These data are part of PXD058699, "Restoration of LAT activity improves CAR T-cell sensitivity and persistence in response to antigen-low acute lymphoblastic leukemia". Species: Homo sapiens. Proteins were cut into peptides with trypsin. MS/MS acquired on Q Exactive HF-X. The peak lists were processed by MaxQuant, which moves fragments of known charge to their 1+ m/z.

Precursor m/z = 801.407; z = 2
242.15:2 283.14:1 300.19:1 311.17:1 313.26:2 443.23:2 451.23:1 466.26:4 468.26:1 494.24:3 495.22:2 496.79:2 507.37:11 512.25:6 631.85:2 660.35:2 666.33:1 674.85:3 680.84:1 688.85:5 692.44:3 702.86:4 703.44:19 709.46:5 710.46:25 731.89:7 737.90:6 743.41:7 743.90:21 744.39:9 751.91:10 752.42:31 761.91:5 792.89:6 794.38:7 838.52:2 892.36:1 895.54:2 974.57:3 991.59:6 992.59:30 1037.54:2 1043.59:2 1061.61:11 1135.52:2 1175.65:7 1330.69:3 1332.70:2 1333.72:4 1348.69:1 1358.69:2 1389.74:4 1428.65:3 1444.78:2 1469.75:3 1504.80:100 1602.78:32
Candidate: LGASNS[Phospho]PGQPNSVK[Label:2H(4)]R[Label:13C(6)] (0.99)
Calculated mass: 1600.7968 Da
Matched intensity: 35%
Bond coverage: 7 of 14
Species: Homo sapiens
Stretches of unproven order: L1-A3, S4-N5, P10-V13, K14-R15
Identified fragments: 313.26 (y2); 710.46 (y6); 838.52 (y7); 895.54 (y8); 992.59 (y9); 496.79 (y9++); 680.84 (y12++); 242.15 (b3); 443.23 (b5); 892.36 (b9); 974.57 (y9-H2O); 1061.61 (y10-H3PO4); 1175.65 (y11-H3PO4); 631.85 (y12-H3PO4++); 1333.72 (y13-H3PO4); 311.17 (b4-H2O); 512.25 (b6-H3PO4); 666.33 (b8-H3PO4); 794.38 (b9-H3PO4); 752.42 (parent-H3PO4++); 792.89 (parent-NH3++); 283.14 (int. PGQ); 494.24 (int. PGQPN)